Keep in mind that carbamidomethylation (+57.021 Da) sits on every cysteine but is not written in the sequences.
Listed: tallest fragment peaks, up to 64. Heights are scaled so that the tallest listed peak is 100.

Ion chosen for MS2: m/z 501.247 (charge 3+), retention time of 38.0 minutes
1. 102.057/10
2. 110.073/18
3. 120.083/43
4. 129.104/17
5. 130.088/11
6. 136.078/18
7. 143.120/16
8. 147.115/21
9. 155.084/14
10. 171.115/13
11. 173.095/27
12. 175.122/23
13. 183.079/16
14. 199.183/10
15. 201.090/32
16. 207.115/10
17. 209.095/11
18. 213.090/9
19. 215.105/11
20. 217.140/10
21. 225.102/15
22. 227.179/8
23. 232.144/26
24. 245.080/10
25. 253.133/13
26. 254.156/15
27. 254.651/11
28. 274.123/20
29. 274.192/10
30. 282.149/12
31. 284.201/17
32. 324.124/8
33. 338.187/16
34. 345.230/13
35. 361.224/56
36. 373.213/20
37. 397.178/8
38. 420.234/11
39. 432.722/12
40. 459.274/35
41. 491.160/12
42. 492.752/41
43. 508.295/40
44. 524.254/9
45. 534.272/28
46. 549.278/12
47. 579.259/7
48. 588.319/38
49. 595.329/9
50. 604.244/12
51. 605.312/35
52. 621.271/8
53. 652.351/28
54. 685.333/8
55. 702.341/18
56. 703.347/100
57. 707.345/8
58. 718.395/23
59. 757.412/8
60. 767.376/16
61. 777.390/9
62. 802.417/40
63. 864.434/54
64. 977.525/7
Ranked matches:
- NGESHLPDGSFSVR (confidence 0.99)
Mods: none
Elemental formula: C63H96N20O23
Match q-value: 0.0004
Precursor neutral mass: 1500.719 Da
Assignments: y_1 175.122, y_2 274.192, y_3 361.224, y_4 508.295, y_4^2+ 254.651, y_5 595.329, y_6 652.351, y_7 767.376, y_8 864.434, y_8^2+ 432.722, y_9 977.525, y_10-NH3^2+ 549.278, y_13-H2O^2+ 685.333, b_6-NH3 621.271, internal SHL 338.187, immonium E 102.057, immonium H 110.073, immonium F 120.083

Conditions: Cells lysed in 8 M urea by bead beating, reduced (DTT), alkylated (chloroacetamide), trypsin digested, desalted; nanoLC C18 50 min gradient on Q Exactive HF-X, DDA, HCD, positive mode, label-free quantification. Recorded for this sample: material: bacterial cells; medium: meat simulation medium; time: exponential growth phase. Protease: trypsin. Instrument = Q Exactive HF-X; fragmentation = HCD.